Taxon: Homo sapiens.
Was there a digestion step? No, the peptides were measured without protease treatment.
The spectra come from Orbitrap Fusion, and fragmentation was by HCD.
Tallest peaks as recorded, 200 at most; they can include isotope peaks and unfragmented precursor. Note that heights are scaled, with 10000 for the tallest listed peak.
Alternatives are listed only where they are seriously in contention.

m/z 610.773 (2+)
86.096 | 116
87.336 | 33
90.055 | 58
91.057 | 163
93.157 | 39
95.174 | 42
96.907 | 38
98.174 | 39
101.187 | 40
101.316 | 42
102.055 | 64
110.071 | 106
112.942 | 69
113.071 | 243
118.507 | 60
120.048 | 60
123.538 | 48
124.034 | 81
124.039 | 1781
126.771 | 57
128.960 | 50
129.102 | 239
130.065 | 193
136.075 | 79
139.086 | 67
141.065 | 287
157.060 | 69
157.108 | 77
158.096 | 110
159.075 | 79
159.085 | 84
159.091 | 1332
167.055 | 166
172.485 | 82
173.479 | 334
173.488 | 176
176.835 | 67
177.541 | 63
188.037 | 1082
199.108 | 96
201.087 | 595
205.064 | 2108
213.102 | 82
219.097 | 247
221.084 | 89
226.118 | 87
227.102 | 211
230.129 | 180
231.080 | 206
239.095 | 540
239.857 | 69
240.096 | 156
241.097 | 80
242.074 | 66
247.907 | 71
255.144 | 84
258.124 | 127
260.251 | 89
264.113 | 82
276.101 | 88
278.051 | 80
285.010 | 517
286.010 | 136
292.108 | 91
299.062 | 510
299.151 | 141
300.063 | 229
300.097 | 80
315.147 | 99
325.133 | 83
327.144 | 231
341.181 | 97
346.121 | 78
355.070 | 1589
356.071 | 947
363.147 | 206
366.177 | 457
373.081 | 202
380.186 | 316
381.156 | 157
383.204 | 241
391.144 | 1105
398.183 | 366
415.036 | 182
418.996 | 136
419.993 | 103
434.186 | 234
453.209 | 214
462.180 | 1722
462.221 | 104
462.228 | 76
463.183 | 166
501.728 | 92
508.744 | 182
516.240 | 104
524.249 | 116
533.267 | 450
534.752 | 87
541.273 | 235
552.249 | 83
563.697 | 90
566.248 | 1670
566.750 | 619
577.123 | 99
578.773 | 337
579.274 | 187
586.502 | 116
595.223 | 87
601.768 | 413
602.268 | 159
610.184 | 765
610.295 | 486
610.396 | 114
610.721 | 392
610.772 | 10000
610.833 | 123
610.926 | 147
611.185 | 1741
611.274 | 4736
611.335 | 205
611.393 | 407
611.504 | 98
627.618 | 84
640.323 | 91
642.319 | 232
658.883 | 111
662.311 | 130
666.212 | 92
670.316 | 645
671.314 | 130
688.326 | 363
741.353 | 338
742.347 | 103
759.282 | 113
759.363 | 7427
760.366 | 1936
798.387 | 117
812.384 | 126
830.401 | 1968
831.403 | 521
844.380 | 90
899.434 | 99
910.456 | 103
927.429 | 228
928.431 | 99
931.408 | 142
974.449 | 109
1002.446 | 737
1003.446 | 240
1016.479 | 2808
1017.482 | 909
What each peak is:
90.055 y1
102.055 imm(E)
141.065 b2-CH4SO
159.075 int. SA
159.091 imm(W)
199.108 int. PE-CO
201.087 y2-H2O
205.064 b2
219.097 y2
227.102 int. PE
230.129 int. WA-CO
258.124 int. WA
327.144 b3-CH4SO
363.147 a3
380.186 y7^2
383.204 int. PER
391.144 b3
398.183 b4-CH4SO
434.186 a4
462.180 b4
463.183 b4 M+1
501.728 b9^2
508.744 y9^2
516.240 y5-NH3
533.267 y5
541.273 int. PERSA
566.248 b10^2
566.750 b10^2 M+1
578.773 p-CH4SO^2
579.274 p-CH4SO^2 M+1
601.768 p-H2O^2
602.268 p-H2O^2 M+1
610.772 p^2
662.311 y6
670.316 int. PERSAE
671.314 int. PERSAE M+1
741.353 y7-H2O
759.363 y7
760.366 y7 M+1
812.384 y8-H2O
830.401 y8
831.403 y8 M+1
844.380 b7
931.408 b8
974.449 a9
1002.446 b9
1003.446 b9 M+1
1016.479 y9
1017.482 y9 M+1
Proposed peptide: GM[+15.9949]WAPERSAEA
Certainty: 99%
Other candidates: -
PTMs: oxidation on M2 | Calculated mass: 1219.5292 Da | Bond coverage: 9 of 10 | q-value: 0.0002 | Protein: Prostaglandin E2 receptor EP3 subtype (PTGER3, P43115)